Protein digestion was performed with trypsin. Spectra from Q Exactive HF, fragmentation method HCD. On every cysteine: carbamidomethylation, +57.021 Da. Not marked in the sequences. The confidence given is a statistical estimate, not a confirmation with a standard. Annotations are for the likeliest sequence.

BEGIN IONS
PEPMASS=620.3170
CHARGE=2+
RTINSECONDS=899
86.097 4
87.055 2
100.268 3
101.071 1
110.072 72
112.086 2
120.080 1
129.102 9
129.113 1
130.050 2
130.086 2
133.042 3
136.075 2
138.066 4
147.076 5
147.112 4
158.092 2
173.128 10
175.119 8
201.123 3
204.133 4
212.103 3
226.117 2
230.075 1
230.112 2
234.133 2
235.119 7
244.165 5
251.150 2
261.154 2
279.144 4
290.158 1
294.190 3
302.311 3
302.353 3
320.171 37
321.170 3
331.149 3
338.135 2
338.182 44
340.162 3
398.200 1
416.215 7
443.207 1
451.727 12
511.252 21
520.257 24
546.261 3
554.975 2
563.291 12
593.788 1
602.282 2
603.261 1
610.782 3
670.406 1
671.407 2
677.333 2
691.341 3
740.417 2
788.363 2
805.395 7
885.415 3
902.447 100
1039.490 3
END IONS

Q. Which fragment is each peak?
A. y1+ +R = 175.119 | y4+ +PQY = 563.291 | y6+ +NQ = 805.395 | y8++ +HP = 520.257 | b2+ +SI = 201.123 | b3+ +H = 338.182 | b6+ +PNQ = 677.333 | b8+ +PQ = 902.447 | b8++ = 451.727 | y1-NH3+ = 158.092 | y4-NH3+ = 546.261 | y6-NH3+ = 788.363 | b3-H2O+ = 320.171 | b8-NH3+ = 885.415 | b8-NH3++ = 443.207 | a2+ = 173.128 | internal PN = 212.103 | internal QP = 226.117 | internal HP = 235.119 | internal IH = 251.150 | internal PNQ = 340.162 | Imm-L/I = 86.097 | Imm-N = 87.055 | Imm-Q = 101.071 | Imm-H = 110.072 | Imm-R-NH3 = 112.086 | Imm-R = 129.113 | Imm-Y = 136.075

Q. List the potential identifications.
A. SIHPNQPQYR (very high)

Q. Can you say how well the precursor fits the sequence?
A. The computed m/z is 620.3151; the error is therefore +3.1 ppm.

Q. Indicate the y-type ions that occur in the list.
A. y1, y4, y6 and y8.

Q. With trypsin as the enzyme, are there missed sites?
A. Zero missed sites.